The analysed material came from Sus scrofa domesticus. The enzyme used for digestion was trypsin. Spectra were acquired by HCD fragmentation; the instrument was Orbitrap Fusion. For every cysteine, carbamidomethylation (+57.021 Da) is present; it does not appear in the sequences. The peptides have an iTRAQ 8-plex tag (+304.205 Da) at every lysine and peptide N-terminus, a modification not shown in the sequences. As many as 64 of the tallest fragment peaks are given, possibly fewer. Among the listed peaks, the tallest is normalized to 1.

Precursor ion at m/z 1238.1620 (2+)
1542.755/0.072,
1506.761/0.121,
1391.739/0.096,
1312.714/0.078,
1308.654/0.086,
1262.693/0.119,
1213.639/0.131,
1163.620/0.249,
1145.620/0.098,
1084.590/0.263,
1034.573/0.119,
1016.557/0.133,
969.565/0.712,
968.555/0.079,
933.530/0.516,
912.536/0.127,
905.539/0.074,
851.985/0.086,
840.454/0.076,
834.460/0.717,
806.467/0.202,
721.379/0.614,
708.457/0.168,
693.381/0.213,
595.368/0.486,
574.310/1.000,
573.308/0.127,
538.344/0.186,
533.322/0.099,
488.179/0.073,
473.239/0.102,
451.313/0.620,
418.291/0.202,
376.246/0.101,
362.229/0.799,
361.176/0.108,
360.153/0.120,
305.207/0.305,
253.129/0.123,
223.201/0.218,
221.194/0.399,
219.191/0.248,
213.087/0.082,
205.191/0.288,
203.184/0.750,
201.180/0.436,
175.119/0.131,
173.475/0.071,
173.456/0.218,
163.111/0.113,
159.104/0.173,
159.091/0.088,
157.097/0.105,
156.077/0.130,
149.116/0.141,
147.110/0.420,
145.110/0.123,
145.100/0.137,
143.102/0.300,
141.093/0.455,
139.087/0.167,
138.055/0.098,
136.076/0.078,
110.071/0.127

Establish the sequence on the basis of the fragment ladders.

In neutral form, the 2+ precursor at m/z 1238.1620 has a mass of 2474.309 Da.

In the y series, reading runs from the C-terminus and begins at water plus a proton (19.018):
y1 451.313: +432.295 = K(+304.21)
y2 538.344: +87.031 = S
y3 595.368: +57.024 = G
y4 708.457: +113.089 = L/I
y6 912.536: +204.079 = maybe F + G; order not shown
y7 969.565: +57.029 = G
y8 1084.590: +115.025 = a gap consistent with D
y9 1213.639: +129.049 = E
y10 1312.714: +99.075 = V
What remains between the final y ion and the whole peptide (MH+)? 1162.60 = a gap, left open

b ladder from the N-terminus, baseline proton = 1.007:
b1 362.229: +361.222 = G with the terminal +304.21
b3 574.310: +212.081 = maybe D + P; order not shown
b4 721.379: +147.069 = F
b5 834.460: +113.081 = L/I
b6 933.530: +99.070 = V
b7 1034.573: +101.043 = T
b8 1163.620: +129.047 = E
b9 1262.693: +99.073 = V
b10 1391.739: +129.046 = E
b11 1506.761: +115.022 = a gap consistent with D

The steps fix G[212.081]FLVTEVE[115.022]G[204.079]LGSK, where a mass stands for residues that they leave open. Any L could be I.

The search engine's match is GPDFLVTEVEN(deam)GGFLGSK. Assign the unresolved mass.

PD weighs 212.080, for the gap of 212.081.
N(deam) weighs 115.027, for the gap of 115.022.
GF weighs 204.090, for the gap of 204.079.
Whole peptide: calculated 2474.315 Da, measured 2474.309.

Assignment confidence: very high, 99%
Matched peaks:
m/z 451.31: y1
m/z 538.34: y2
m/z 595.37: y3
m/z 708.46: y4
m/z 912.54: y6
m/z 969.57: y7
m/z 1084.59: y8
m/z 1213.64: y9
m/z 1312.71: y10
m/z 362.23: b1
m/z 574.31: b3
m/z 721.38: b4
m/z 834.46: b5
m/z 933.53: b6
m/z 1034.57: b7
m/z 1163.62: b8
m/z 1262.69: b9
m/z 1391.74: b10
m/z 1506.76: b11
m/z 1016.56: b7-H2O
m/z 1145.62: b8-H2O
m/z 693.38: a4
m/z 806.47: a5
m/z 905.54: a6
m/z 213.09: internal-PD
m/z 360.15: internal-PDF
m/z 473.24: internal-PDFL